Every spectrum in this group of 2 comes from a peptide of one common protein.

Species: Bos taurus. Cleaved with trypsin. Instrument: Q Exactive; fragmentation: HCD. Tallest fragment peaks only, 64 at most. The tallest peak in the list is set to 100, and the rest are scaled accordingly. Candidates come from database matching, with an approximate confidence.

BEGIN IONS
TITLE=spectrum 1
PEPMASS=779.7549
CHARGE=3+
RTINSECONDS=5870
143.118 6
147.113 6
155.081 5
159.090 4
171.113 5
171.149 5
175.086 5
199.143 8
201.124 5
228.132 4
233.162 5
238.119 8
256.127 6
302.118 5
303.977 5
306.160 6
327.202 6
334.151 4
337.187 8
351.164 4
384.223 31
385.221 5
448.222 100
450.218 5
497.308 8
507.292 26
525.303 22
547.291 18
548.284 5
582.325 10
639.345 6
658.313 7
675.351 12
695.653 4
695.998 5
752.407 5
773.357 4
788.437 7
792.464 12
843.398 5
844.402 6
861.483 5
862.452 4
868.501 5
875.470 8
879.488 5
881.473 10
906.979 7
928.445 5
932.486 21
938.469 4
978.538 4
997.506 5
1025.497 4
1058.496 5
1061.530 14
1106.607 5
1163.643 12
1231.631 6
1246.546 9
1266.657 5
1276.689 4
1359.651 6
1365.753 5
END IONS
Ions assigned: y1 (147.113); y3 (351.164); y4 (448.222); y5 (547.291); y6 (675.351); y7 (788.437); y8 (875.470); y9 (932.486); y10 (1061.530); y12 (1231.631); y18++ (906.979); b2 (155.081); b3 (256.127); b6 (525.303); b9 (792.464); b10 (879.488); b12 (1106.607); b13 (1163.643); y4-CH4SO (384.223); y6-NH3 (658.313); b3-H2O (238.119); b4-H2O (337.187); b6-H2O (507.292); b10-H2O (861.483); a3 (228.132); a6 (497.308); int. GL-CO (143.118); int. GL (171.113); int. TV (201.124); int. PGM(ox) (302.118); int. PGISVQ (582.325)
Interpretation: GPTVGLPGISVQGLEGSLQVPGM(ox)K 0.99

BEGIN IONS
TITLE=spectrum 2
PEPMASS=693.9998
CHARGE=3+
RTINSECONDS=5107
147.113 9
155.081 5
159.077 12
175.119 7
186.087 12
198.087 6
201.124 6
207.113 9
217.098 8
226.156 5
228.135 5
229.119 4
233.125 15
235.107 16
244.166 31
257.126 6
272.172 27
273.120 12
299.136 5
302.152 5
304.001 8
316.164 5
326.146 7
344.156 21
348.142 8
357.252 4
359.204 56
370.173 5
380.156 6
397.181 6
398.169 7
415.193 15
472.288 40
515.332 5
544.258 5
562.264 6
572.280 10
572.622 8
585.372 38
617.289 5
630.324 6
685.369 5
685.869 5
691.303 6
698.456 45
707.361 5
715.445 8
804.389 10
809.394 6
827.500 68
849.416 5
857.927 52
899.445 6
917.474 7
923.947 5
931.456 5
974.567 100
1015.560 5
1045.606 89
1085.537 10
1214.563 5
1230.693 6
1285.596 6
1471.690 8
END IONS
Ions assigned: y1 (147.113); y2 (244.166); y3 (357.252); y8 (931.456); y10 (1085.537); y11 (1214.563); y12 (1285.596); y13++ (707.361); y15++ (809.394); y16++ (857.927); b2 (235.107); y2-H2O (226.156); y16-NH3++ (849.416); b2-H2O (217.098); b3-H2O (348.142); a2 (207.113)
Interpretation: FSMPGFKAEGPDMDVNLPK 0.99
Likely interfering peptide: ASGQAFELILSPR [z=2] - b2 (159.077); y1 (175.119); y2 (272.172); b4 (344.156); y3 (359.204); b5 (415.193); y4 (472.288); b6 (562.264); y5 (585.372); b7 (691.303); y6 (698.456); b8 (804.389); y7 (827.500); b9 (917.474); y8 (974.567); y9 (1045.606)

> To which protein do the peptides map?
AHNAK nucleoprotein (AHNAK, A0A3Q1NE82).